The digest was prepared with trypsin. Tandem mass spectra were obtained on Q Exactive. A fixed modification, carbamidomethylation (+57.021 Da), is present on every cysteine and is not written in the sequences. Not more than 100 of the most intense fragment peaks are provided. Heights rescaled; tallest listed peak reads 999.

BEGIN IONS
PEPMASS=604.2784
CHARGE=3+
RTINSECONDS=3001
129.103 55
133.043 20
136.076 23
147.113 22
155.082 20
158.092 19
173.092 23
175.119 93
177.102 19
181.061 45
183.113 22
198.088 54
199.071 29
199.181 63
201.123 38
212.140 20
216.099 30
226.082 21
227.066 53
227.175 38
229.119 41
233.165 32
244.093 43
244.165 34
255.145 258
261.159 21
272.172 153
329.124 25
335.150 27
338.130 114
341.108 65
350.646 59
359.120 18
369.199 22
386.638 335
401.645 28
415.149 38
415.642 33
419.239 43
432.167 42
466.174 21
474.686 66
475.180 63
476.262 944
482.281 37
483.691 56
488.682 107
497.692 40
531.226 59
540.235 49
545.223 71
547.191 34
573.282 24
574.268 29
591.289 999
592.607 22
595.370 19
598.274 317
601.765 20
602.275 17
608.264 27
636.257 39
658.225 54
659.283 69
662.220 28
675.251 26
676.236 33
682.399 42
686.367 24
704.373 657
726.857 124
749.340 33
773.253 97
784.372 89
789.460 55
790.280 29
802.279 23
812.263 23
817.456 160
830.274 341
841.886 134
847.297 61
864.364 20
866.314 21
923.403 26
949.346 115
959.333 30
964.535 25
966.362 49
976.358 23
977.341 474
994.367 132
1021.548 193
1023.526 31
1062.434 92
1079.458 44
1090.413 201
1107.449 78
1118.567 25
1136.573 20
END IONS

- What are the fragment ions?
  immonium C(cam): 133.043
y1-17: 158.092
y1: 175.119
int LL-28: 199.181
int LD-28: 201.123
a2: 216.099
b2-18: 226.082
b2-17: 227.066
int LL: 227.175
int LD: 229.119
int FL-28: 233.165
b2: 244.093
y2-17: 255.145
int FL: 261.159
y2: 272.172
b5-18^2+: 329.124
b5^2+: 338.130
b3-18: 341.108
b3: 359.120
b6-18^2+: 386.638
b7-18^2+: 415.149
b7-17^2+: 415.642
y3: 419.239
int DCR: 432.167
y4: 476.262
b8-18^2+: 488.682
b8^2+: 497.692
b9-18^2+: 545.223
int DDCR: 547.191
y5-18: 573.282
y5-17: 574.268
y5: 591.289
prec-18^3+: 598.274
b10-18^2+: 601.765
b10-18^2+ isotope: 602.275
b5-17: 658.225
b11-18^2+: 659.283
b5: 675.251
y6-18: 686.367
y6: 704.373
y12^2+: 726.857
b6-17: 773.253
y13^2+: 784.372
b6: 790.280
y7: 817.456
b7-17: 830.274
y14^2+: 841.886
b7: 847.297
y8: 964.535
a8: 966.362
b8-18: 976.358
b8-17: 977.341
b8: 994.367
y9: 1021.548
a9: 1079.458
b9: 1107.449
y10-18: 1118.567
y10: 1136.573

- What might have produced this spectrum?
  QDDCRN(deam)GFLLDGFPR
Est. probability: 99%